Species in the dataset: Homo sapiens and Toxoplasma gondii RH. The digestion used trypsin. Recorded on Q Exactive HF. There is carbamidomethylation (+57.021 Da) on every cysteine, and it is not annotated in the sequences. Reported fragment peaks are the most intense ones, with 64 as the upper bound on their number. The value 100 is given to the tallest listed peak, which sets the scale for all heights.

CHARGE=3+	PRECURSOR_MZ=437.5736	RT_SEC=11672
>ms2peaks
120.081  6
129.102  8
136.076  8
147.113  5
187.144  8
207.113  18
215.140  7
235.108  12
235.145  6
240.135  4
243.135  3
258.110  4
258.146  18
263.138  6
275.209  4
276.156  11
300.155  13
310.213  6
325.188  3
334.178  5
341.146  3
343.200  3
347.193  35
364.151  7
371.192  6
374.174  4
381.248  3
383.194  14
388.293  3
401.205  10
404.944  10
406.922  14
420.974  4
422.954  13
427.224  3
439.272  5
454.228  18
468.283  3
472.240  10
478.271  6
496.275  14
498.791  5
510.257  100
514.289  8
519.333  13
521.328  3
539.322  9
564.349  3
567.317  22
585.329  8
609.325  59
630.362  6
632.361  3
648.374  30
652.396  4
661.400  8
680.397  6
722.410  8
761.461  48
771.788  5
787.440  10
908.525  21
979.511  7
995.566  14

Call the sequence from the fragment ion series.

The precursor has m/z 437.5736 and charge 3+, which gives a neutral mass of 1309.699 Da.

In the y series, reading runs from the C-terminus and begins at water plus a proton (19.018):
y1 147.113: +128.095 = K
y2 275.209: +128.096 = K
y3 388.293: +113.084 = L/I
y4 519.333: +131.040 = M
y5 648.374: +129.041 = E
y6 761.461: +113.087 = L/I
y7 908.525: +147.064 = F
y8 995.566: +87.041 = S
From the final y ion to the whole peptide (MH+): 315.14 = a gap consistent with E + W

That gives <gap 315.14>SFLEMLKK; these steps do not settle the rest. L stands for leucine or isoleucine, which have the same mass.

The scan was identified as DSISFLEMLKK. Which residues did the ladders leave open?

315.14 Da is DSI, whose residues add up to 315.143.
Whole peptide: calculated 1309.695 Da, measured 1309.699.

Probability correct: 99%
Identified fragments:
- 761.461: y6
- 648.374: y5
- 908.525: y7
- 995.566: y8
- 519.333: y4
- 129.102: y1-H2O
- 630.362: y5-H2O
- 120.081: imm(F)
- 147.113: y1
- 275.209: y2
- 374.174: LEM internal
- 388.293: y3
Probably co-isolated: LTLADALVYAEK/3 at m/z 436.25, with b2 215.140, y2 276.156, y3 347.193, y4 510.257, b5 514.289, b6 585.329, y5 609.325, y6 722.410, y9 979.511